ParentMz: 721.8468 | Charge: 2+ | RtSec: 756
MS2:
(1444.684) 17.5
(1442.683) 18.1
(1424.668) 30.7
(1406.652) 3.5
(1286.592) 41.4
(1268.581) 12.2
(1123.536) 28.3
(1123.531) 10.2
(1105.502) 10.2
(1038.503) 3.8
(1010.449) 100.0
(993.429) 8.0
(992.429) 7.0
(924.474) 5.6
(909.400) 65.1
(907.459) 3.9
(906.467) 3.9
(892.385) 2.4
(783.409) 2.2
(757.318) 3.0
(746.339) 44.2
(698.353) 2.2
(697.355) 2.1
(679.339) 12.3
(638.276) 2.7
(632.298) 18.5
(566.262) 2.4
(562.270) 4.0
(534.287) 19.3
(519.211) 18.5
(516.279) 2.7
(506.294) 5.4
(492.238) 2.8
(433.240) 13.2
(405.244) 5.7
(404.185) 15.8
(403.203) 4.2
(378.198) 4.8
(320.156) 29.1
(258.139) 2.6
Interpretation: GVYLTYNLDGGDR
Conf.: 0.99
Competing matches: none in contention
Chemical formula: C63H95N17O22 | Calculated monoisotopic mass: 1441.6838 Da | Precursor error: -3.3 ppm | Share of listed intensity explained: 86% | Bond coverage: 9 of 12 | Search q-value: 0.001 | Measured neutral mass: 1441.679 Da | Stretches of unproven order: G1-V2, G10-D12
Fragment assignments: 320.156 b3, 378.198 int YLT, 404.185 y4, 405.244 a4, 433.240 b4, 492.238 int LTYN, 506.294 a5, 516.279 b5-H2O, 519.211 y5, 534.287 b5, 562.270 y10++, 632.298 y6, 679.339 b6-H2O, 697.355 b6, 746.339 y7, 892.385 y8-NH3, 906.467 b8-H2O, 907.459 b8-NH3, 909.400 y8, 924.474 b8, 992.429 y9-H2O, 993.429 y9-NH3, 1010.449 y9, 1105.502 y10-H2O, 1123.536 y10, 1268.581 b12, 1286.592 y11, 1442.683 p

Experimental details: Protease for the digest: trypsin. MS instrument: timsTOF Pro | fragmentation: CID.